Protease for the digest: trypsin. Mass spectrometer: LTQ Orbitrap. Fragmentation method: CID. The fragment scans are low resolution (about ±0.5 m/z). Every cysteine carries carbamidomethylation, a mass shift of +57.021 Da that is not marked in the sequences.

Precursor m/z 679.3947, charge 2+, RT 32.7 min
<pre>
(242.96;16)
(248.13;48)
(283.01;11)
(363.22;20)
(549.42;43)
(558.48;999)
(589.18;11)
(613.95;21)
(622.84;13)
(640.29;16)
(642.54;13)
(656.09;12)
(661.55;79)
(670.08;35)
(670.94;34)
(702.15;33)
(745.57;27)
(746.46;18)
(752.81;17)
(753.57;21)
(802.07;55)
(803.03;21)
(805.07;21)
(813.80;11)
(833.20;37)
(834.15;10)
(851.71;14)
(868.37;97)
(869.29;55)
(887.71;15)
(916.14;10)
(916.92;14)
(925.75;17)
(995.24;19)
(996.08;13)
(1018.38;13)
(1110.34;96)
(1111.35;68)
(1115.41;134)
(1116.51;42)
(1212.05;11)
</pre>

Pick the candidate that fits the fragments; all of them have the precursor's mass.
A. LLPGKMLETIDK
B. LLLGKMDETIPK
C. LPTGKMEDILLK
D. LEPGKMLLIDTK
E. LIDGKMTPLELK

Best fit: D
Totals of matched b and y ions: 4 for A, 6 for B, 3 for C, 14 for D and 3 for E.

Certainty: confident, 99%
Assignments:
558.48: y10++
656.09: b6+
670.08: precursor-H2O++
702.15: y6+
833.20: y7+
834.15: y7+ isotope
1110.34: b10+
1111.35: b10+ isotope
1115.41: y10+
1116.51: y10+ isotope